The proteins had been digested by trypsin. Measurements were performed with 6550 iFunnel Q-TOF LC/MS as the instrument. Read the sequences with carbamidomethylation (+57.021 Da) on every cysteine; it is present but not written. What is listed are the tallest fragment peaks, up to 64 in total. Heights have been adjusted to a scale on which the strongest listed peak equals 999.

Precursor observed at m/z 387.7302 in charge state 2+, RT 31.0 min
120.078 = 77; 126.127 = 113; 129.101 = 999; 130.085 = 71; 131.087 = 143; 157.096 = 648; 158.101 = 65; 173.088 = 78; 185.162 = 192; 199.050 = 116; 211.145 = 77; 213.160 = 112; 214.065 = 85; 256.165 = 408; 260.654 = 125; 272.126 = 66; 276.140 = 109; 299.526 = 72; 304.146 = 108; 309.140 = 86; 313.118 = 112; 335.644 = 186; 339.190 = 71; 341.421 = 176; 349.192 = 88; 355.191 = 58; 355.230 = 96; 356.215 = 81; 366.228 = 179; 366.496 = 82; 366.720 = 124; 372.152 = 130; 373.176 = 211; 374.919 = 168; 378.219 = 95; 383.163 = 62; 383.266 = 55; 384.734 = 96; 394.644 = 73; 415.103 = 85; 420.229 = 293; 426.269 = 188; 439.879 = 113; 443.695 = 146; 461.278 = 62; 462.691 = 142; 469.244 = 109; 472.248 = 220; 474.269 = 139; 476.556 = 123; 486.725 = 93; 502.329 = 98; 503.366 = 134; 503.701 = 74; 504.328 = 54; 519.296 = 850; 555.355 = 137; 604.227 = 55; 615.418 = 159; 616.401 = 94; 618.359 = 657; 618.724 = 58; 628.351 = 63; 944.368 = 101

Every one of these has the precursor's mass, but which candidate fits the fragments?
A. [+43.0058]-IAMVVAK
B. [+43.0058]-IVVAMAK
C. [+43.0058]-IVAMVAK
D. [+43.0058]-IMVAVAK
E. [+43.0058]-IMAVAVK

Result: B, [+43.0058]-IVVAMAK. Count the b and y ions that match: 3 for A, 9 for B, 5 for C, 3 for D and 3 for E.

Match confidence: 85%
Marked peaks:
a1 129.10
y1-NH3 130.09
b1 157.10
b1 isotope 158.10
b2 256.17
y3 349.19
b3 355.23
y4 420.23
b4 426.27
y5 519.30
y6 618.36
b6 628.35